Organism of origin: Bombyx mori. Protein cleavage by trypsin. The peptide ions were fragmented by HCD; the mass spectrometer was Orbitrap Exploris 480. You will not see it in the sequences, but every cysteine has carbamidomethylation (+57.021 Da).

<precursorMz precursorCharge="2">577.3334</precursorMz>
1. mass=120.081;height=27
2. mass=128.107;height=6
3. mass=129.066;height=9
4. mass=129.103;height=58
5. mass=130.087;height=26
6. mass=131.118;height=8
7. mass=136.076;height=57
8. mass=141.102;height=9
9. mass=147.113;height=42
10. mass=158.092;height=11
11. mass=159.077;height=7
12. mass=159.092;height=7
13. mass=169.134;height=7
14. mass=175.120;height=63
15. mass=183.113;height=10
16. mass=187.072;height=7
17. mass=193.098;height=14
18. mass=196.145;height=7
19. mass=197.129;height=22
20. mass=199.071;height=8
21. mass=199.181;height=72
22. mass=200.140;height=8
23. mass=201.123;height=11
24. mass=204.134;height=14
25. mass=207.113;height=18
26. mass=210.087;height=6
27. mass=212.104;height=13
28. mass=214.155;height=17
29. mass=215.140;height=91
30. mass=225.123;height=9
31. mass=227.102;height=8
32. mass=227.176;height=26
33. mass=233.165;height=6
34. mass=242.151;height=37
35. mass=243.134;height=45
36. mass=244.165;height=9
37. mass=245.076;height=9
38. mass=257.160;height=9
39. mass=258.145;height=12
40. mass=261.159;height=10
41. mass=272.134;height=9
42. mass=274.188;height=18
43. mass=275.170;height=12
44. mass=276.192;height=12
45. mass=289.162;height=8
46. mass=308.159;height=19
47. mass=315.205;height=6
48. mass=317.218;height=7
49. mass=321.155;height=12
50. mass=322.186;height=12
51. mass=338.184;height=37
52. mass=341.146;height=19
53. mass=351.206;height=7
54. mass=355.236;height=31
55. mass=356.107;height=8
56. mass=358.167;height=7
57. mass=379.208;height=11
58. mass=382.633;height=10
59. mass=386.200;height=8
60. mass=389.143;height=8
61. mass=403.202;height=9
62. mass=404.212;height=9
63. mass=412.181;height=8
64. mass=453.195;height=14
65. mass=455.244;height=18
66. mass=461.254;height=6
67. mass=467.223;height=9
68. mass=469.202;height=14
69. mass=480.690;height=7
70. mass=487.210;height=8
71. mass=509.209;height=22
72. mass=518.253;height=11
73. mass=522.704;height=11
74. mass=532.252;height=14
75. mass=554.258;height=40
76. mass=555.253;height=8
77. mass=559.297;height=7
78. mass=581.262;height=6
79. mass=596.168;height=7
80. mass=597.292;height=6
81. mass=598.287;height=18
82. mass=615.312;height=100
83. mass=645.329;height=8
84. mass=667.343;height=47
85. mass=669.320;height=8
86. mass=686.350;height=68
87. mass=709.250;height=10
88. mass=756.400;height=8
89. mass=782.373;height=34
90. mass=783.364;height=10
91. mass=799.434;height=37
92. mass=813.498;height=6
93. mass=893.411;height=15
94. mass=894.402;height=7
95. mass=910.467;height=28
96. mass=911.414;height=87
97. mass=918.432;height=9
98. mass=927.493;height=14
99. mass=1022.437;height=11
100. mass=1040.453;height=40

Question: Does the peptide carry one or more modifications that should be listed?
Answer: The answer is no.

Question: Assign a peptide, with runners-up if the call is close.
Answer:
1) ILQIAPNEQK (confidence 0.99)

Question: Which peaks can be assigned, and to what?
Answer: 129.103 y1-H2O; 130.087 y1-NH3; 147.113 y1; 199.181 a2; 227.176 b2; 257.160 y2-H2O; 258.145 y2-NH3; 275.170 y2; 308.159 y5++; 341.146 internal PNE; 355.236 b3; 404.212 y3; 412.181 internal APNE; 455.244 y8-H2O++; 469.202 internal PNEQ; 598.287 y5-NH3; 615.312 y5; 669.320 y6-NH3; 686.350 y6; 799.434 y7; 910.467 y8-NH3; 927.493 y8

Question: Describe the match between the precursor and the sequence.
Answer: Theoretical m/z 577.3324; mass error +1.7 ppm.

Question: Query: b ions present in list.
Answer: b2 and b3.

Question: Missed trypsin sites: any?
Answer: No.

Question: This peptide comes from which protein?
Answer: Signal recognition particle subunit SRP72 (A0A8R2M5E1), residues 35 to 44.